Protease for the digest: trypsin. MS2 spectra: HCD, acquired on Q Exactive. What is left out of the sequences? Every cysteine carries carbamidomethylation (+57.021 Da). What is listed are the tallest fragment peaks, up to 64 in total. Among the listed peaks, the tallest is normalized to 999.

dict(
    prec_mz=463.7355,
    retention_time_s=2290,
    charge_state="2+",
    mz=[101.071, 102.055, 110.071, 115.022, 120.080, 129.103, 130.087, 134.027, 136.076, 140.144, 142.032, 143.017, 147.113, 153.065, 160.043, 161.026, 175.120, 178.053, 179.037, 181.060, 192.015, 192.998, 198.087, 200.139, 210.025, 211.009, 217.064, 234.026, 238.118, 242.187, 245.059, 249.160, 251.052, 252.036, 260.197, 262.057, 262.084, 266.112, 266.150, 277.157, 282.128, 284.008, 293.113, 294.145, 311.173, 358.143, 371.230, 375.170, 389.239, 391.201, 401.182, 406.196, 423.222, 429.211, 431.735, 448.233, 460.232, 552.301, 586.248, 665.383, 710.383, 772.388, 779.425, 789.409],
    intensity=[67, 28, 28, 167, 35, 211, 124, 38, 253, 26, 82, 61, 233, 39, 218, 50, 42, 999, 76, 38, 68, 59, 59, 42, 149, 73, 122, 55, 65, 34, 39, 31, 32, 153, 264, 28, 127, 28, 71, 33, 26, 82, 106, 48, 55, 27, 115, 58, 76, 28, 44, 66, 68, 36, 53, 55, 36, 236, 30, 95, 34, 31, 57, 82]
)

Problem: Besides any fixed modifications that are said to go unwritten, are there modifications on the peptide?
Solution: Yes. To report: oxidation on M1.

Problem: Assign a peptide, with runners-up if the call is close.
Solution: M[Oxidation]NLYELK [near certain]

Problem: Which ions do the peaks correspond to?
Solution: 102.055 imm(E) | 129.103 y1-H2O | 130.087 y1-NH3 | 136.076 imm(Y) | 147.113 y1 | 198.087 b2-CH4SO | 242.187 y2-H2O | 245.059 b2-NH3 | 260.197 y2 | 262.084 b2 | 311.173 b3-CH4SO | 358.143 b3-NH3 | 371.230 y3-H2O | 375.170 b3 | 389.239 y3 | 406.196 int. LYE | 431.735 parent-CH4SO 2+ | 552.301 y4 | 665.383 y5 | 779.425 y6

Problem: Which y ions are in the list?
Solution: y1, y2, y3, y4, y5 and y6.

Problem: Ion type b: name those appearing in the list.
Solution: b2 and b3.